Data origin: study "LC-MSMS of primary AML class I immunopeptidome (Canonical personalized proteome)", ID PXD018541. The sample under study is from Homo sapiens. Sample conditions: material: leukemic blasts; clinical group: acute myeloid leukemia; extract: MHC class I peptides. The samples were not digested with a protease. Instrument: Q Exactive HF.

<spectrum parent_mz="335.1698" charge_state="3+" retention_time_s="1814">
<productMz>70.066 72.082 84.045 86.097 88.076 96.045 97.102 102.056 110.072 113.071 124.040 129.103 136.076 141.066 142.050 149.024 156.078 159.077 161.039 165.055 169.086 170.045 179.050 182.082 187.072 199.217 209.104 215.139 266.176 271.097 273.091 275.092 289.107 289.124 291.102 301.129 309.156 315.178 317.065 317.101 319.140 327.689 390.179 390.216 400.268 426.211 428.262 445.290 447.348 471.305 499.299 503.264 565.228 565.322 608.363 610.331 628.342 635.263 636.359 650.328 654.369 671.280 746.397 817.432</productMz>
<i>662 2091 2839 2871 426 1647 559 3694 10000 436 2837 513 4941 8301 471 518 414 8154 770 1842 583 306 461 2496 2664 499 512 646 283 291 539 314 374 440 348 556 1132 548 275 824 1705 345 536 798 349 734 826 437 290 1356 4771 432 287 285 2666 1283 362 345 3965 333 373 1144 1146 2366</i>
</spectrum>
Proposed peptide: GEASRLAHY
Estimated confidence: very high, 99%
PTMs: none
Chemical formula: C43H66N14O14
Monoisotopic mass: 1002.4883 Da
Error: -0.7 ppm
Explained intensity: 48%
Neutral mass: 1002.488 Da
Order taken from the database: G1-E2, S4-R5
Peak identities:
* 182.082 = y1
* 319.140 = y2
* 390.179 = y3
* 503.264 = y4
* 746.397 = y6
* 817.432 = y7
* 187.072 = b2
* 301.129 = y2-18
* 159.077 = a2
* 315.178 = ASR internal
* 428.262 = ASRL internal
* 84.045 = immonium E-18
* 86.097 = immonium L/I
* 102.056 = immonium E
* 110.072 = immonium H
* 136.076 = immonium Y